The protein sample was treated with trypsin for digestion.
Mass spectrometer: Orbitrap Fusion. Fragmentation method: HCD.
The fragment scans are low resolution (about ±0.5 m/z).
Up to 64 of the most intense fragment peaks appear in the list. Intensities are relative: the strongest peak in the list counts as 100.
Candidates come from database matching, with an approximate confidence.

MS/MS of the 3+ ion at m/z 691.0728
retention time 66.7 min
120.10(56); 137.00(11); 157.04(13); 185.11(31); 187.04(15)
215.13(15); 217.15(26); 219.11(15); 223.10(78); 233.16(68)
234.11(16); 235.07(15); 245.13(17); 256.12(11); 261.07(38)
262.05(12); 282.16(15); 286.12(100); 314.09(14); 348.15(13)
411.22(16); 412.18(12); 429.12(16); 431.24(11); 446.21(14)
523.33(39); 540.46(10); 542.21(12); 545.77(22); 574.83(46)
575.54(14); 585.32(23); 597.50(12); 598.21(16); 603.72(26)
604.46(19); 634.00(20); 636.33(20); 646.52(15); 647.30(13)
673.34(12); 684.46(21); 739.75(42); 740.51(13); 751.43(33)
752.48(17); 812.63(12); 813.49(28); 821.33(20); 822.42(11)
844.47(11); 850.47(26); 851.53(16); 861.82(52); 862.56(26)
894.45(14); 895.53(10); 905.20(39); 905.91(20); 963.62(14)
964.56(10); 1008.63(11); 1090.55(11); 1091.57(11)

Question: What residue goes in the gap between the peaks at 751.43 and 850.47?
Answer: The two peaks differ by 99.04; this matches valine (V), residue mass 99.07.

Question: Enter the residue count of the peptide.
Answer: A total of 19 residues.

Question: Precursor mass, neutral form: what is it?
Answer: Neutral mass = 3 × (m/z − 1.00728) = 2070.197 Da.

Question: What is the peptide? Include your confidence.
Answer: VFSPHVLNLTLVDLPGITK[Label:13C(6)15N(2)], 98%

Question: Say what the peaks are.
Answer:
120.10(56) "immonium F"; 137.00(11) "none"; 157.04(13) "none"; 185.11(31) "y3^2"; 187.04(15) "none"
215.13(15) "none"; 217.15(26) "none"; 219.11(15) "a2"; 223.10(78) "none"; 233.16(68) "none"
234.11(16) "none"; 235.07(15) "none"; 245.13(17) "none"; 256.12(11) "y2"; 261.07(38) "none"
262.05(12) "none"; 282.16(15) "none"; 286.12(100) "none"; 314.09(14) "none"; 348.15(13) "none"
411.22(16) "none"; 412.18(12) "none"; 429.12(16) "none"; 431.24(11) "b4"; 446.21(14) "none"
523.33(39) "y5"; 540.46(10) "none"; 542.21(12) "none"; 545.77(22) "none"; 574.83(46) "none"
575.54(14) "none"; 585.32(23) "none"; 597.50(12) "none"; 598.21(16) "none"; 603.72(26) "none"
604.46(19) "none"; 634.00(20) "none"; 636.33(20) "y6"; 646.52(15) "y12^2"; 647.30(13) "none"
673.34(12) "none"; 684.46(21) "none"; 739.75(42) "none"; 740.51(13) "none"; 751.43(33) "y7"
752.48(17) "none"; 812.63(12) "none"; 813.49(28) "none"; 821.33(20) "y15^2"; 822.42(11) "none"
844.47(11) "none"; 850.47(26) "y8"; 851.53(16) "y8+i"; 861.82(52) "none"; 862.56(26) "none"
894.45(14) "b8"; 895.53(10) "none"; 905.20(39) "none"; 905.91(20) "none"; 963.62(14) "y9"
964.56(10) "y9+i"; 1008.63(11) "none"; 1090.55(11) "none"; 1091.57(11) "none"

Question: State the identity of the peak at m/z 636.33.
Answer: m/z 636.33, ion y6, the last 6 residues (LPGITK), charge 1+.

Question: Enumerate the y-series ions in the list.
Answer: y2, y3, y5, y6, y7, y8, y9, y12 and y15.

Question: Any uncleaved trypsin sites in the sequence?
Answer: Count: 0.

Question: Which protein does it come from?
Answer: Dynamin-related protein DNM1 (DNM1, P54861), residues 163 to 181.